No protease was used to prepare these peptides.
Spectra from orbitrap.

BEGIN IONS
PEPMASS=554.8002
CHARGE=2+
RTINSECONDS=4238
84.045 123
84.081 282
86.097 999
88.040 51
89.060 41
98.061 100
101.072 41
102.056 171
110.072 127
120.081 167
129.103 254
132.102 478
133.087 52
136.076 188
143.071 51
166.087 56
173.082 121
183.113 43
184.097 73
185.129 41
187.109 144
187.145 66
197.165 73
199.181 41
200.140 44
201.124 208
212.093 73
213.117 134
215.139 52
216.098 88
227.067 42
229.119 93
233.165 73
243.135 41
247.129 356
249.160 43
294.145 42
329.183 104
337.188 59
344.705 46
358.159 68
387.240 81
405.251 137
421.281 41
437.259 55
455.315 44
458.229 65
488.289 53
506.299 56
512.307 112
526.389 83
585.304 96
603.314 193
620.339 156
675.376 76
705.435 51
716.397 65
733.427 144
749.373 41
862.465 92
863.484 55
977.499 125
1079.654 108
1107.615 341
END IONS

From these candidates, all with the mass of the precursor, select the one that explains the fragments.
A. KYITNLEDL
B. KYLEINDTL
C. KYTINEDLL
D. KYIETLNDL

The answer is A, KYITNLEDL.

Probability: 0.99
Assigned peaks:
Imm-E-H2O: 84.05
Imm-K-NH3: 84.08
Imm-L/I: 86.10
Imm-D: 88.04
Imm-E: 102.06
y1: 132.10
Imm-Y: 136.08
int IT-CO: 187.15
int IT: 215.14
int TN: 216.10
y2-H2O: 229.12
int LE: 243.14
y2: 247.13
int ITN: 329.18
y3-H2O: 358.16
b3-H2O: 387.24
b3: 405.25
int TNLE: 458.23
b4-H2O: 488.29
b4: 506.30
b5-NH3: 603.31
b5: 620.34
a6: 705.44
b6-NH3: 716.40
b6: 733.43
b7: 862.47
b8: 977.50